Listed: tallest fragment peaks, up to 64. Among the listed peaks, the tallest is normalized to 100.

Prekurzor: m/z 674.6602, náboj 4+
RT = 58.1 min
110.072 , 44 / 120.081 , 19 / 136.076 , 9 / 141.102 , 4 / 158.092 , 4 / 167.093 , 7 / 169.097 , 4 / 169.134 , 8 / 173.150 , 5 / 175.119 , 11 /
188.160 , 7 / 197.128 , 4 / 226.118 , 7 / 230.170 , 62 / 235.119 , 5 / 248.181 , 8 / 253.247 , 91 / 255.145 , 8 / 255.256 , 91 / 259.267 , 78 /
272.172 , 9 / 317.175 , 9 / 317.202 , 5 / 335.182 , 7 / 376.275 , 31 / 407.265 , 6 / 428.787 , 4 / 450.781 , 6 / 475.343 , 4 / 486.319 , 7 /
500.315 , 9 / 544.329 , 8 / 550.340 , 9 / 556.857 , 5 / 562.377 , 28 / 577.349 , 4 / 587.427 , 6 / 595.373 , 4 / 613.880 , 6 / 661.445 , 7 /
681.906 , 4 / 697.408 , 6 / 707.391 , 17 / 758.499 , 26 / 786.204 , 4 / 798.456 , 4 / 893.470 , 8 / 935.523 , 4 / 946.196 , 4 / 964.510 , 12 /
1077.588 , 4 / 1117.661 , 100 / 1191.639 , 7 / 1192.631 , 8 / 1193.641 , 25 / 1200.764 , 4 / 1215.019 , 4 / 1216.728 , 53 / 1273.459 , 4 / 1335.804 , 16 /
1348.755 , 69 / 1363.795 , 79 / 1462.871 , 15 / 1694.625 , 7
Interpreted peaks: 376.275 (y1 +K[TMT6plex]), 475.343 (y2 +V), 562.377 (y3 +S), 661.445 (y4 +V), 758.499 (y5 +P), 1117.661 (b7), 1216.728 (b8 +V), 1363.795 (b9 +F), 1462.871 (b10 +V), 1335.804 (a9), 226.118 (int. PAG), 110.072 (imm(H)), 120.081 (imm(F)), 230.170 (intact tag)
Candidate sequences: {"[TMT6plex]-AK[TMT6plex]LSSGDVFVIPAGHPVSVK[TMT6plex]": "fairly confident, 90%"}
Formula: C116[13C]12H210N27[15N]3O32 | Theoretical neutral mass: 2694.6041 Da | Error: +2.8 ppm | Explained intensity: 43% | Bond coverage: 9 of 19 | Organism: Pisum sativum | Neutral mass: 2694.612 Da

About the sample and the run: The sample is from Lathyrus oleraceus subsp. oleraceus. Sample conditions: material: seed protein isolate. Digested with trypsin. Instrument used: Q Exactive.